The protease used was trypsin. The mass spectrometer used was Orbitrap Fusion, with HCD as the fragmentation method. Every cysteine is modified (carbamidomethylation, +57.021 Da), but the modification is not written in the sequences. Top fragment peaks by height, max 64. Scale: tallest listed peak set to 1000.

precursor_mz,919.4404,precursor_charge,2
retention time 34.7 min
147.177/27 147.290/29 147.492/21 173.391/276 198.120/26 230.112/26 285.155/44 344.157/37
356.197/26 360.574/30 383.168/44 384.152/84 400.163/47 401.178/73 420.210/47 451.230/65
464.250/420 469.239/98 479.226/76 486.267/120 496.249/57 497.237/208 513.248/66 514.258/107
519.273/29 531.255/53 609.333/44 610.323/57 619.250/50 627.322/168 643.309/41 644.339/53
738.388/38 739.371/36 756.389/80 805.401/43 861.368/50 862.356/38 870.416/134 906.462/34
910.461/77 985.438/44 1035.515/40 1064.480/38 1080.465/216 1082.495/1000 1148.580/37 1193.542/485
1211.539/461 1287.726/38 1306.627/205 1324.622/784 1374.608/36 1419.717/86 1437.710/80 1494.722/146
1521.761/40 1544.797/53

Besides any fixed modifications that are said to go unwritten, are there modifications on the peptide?
Yes: deamidation on N10.

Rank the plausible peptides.
SAANGIIEPN[Deamidated]GWYPGYK (99%)

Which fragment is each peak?
464.250 y4; 627.322 y5; 870.416 y7; 985.438 y8; 1082.495 y9; 1211.539 y10; 1324.622 y11; 1437.710 y12; 1494.722 y13; 230.112 b3; 344.157 b4; 401.178 b5; 514.258 b6; 756.389 b8; 1306.627 y11-H2O; 383.168 b5-H2O; 384.152 b5-NH3; 496.249 b6-H2O; 497.237 b6-NH3; 609.333 b7-H2O; 610.323 b7-NH3; 738.388 b8-H2O; 739.371 b8-NH3; 1193.542 b12-H2O; 486.267 a6; 285.155 int NGI; 619.250 int PN[Deamidated]GWY

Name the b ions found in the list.
b3, b4, b5, b6 and b8.

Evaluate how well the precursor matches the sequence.
The m/z should be 919.4414 in theory, so the error is -1.1 ppm.

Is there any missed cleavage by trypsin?
The peptide contains none.